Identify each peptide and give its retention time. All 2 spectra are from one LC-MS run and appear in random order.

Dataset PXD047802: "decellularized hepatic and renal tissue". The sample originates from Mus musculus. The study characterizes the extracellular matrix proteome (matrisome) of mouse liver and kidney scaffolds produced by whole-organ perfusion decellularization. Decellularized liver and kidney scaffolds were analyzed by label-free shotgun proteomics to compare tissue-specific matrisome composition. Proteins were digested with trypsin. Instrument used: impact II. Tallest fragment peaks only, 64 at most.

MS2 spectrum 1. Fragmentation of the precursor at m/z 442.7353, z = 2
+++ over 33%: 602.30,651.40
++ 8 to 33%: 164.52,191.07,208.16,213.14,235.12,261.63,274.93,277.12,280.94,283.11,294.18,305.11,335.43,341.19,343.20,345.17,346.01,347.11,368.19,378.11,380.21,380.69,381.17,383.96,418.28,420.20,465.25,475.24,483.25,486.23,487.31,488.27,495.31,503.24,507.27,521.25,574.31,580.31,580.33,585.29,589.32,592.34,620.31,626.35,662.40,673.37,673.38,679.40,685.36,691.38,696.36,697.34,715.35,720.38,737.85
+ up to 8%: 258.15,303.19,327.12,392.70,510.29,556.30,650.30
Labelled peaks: 235.12: b2 | 345.17: b3-H2O | 420.20: b4 | 503.24: b5-H2O | 521.25: b5 | 602.30: b6-H2O | 620.31: b6
What it could be:
1. HPQGTVVF (90%)
Elution time: 35.5 minutes

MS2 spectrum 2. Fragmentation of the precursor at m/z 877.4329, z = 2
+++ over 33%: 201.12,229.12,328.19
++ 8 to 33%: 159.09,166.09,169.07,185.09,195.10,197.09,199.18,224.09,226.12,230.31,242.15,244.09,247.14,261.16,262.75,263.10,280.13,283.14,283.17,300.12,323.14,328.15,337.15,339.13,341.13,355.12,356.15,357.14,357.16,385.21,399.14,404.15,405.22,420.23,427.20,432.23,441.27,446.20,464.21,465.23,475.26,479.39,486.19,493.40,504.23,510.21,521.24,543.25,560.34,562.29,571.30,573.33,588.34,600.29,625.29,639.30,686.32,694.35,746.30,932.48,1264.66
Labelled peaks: 166.09: y1 | 201.12: a2 | 229.12: b2 | 263.10: y2-NH3 | 280.13: y2 | 328.19: b3 | 385.21: internal LVDG | 446.20: y4-H2O | 464.21: y4 | 475.26: b4 | 521.24: y5 | 560.34: a5 | 588.34: b5
What it could be:
1. DIVFLVDGSSSLGPSNF (99%)
Elution time: 100.6 minutes